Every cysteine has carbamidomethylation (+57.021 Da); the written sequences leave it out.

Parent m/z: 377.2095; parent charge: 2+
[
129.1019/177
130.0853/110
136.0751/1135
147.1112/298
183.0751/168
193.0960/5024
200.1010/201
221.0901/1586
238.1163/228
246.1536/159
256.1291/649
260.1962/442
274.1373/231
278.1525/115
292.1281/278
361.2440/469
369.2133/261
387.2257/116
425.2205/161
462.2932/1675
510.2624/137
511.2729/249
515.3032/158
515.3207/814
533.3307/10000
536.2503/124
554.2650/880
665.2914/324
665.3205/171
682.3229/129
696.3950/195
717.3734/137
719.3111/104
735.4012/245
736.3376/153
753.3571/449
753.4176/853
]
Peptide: GYATTLK
Match confidence: weak, 50%
Runners-up: GYATTIK [weak, 50%]
Leucine and isoleucine cannot be told apart here.
Observed mass: 752.404 Da
Interpreted peaks for the leading candidate: 129.1019 [y1-18] | 130.0853 [y1-17] | 136.0751 [immonium Y] | 147.1112 [y1] | 193.0960 [a2] | 221.0901 [b2] | 256.1291 [int(ATT-18)] | 260.1962 [y2] | 274.1373 [int(ATT)] | 292.1281 [b3] | 361.2440 [y3] | 387.2257 [int(ATTL)] | 462.2932 [y4] | 515.3207 [y5-18] | 533.3307 [y5] | 696.3950 [y6] | 753.4176 [precursor]

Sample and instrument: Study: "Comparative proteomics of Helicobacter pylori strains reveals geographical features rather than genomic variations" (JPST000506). Enzyme: trypsin.